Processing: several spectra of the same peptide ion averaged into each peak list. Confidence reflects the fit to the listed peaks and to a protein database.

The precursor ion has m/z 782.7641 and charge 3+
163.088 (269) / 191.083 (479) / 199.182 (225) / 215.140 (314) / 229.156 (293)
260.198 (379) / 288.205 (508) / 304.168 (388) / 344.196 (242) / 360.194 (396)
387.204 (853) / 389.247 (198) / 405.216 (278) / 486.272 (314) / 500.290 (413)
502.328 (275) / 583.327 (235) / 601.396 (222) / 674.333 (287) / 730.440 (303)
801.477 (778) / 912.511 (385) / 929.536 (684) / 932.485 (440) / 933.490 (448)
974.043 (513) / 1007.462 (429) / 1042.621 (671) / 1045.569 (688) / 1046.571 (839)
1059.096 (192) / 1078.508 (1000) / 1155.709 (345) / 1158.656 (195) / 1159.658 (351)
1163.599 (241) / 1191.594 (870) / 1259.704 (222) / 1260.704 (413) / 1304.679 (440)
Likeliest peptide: AGTGIDELLDAILLQAEVLELK plus a sodium ion in place of a proton (+21.982 Da), site not determined
Confidence: very high, 99%
Ion assignments: 260.198 (y2); 389.247 (y3); 502.328 (y4); 601.396 (y5); 730.440 (y6); 801.477 (y7); 912.511 (y8-NH3); 929.536 (y8); 974.043 (y17^2); 1042.621 (y9); 1059.096 (y19^2); 1078.508 (b11); 1155.709 (y10); 1163.599 (a12); 1191.594 (b12); 1304.679 (b13)

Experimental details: Sample origin: Escherichia coli. Precursor fragmentation: HCD.